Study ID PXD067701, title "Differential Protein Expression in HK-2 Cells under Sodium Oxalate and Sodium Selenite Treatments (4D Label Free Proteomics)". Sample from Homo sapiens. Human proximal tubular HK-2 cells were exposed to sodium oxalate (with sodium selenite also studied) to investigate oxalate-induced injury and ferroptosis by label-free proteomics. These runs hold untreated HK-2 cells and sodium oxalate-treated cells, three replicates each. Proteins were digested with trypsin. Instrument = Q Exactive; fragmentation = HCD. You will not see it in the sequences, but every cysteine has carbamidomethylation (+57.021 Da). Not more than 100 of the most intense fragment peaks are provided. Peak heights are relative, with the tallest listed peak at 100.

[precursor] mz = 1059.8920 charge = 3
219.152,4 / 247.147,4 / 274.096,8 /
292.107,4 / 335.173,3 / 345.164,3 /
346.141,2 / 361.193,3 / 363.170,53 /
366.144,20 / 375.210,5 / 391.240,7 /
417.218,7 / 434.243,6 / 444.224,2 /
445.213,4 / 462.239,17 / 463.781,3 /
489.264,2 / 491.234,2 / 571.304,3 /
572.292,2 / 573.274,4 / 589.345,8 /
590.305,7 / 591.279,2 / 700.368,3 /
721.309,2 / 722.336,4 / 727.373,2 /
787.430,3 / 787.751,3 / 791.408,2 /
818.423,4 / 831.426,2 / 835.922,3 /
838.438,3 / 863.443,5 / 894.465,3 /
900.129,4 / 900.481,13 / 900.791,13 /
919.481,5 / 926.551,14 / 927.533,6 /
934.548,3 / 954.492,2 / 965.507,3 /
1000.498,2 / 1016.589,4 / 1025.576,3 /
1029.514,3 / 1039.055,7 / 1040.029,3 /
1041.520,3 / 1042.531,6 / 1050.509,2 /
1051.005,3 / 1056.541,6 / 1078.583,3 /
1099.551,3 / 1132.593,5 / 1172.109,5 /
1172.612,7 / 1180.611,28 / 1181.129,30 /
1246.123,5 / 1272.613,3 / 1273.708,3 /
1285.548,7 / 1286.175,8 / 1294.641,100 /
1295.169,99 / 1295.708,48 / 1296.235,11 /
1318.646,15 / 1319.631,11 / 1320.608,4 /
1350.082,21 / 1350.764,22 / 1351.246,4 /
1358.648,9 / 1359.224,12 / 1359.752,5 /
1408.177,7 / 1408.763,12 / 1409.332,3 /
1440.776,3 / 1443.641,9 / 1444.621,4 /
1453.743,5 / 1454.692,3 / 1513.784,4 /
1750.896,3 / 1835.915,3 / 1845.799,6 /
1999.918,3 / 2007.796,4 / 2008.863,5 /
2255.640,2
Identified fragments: [(391.240, "y3 +PFK"), (589.345, "y5 +PT"), (919.481, "y8 +TTQ"), (1056.541, "y9 +H"), (1453.743, "y13"), (727.373, "y13^2"), (1750.896, "y16 +PSL"), (1039.055, "y19^2 +GLR"), (1246.123, "y23^2"), (363.170, "b3 +TNF"), (462.239, "b4 +V"), (1180.611, "b22^2"), (1295.169, "b24^2 +TQ"), (700.368, "y6-NH3"), (818.423, "y15-H2O^2"), (1172.109, "y22-NH3^2"), (1286.175, "y24-NH3^2"), (346.141, "b3-NH3"), (444.224, "b4-H2O"), (445.213, "b4-NH3"), (572.292, "b5-H2O"), (573.274, "b5-NH3"), (335.173, "a3"), (434.243, "a4"), (1172.612, "y22-NH3^2 13C")]
Top candidate: TNFVQPMPGEGLRPSLPTQAHTTQPTPFK (90%)
Modified residues: none | Intensity explained: 34% | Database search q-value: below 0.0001 | Organism: Homo sapiens | Neutral mass: 3176.654 Da | Order not fixed by the main ion series: T1-F3, Q5-P6, M7-E10, G11-R13, P14-L16, P17-A20, T23-Q24, P25-T26, P27-K29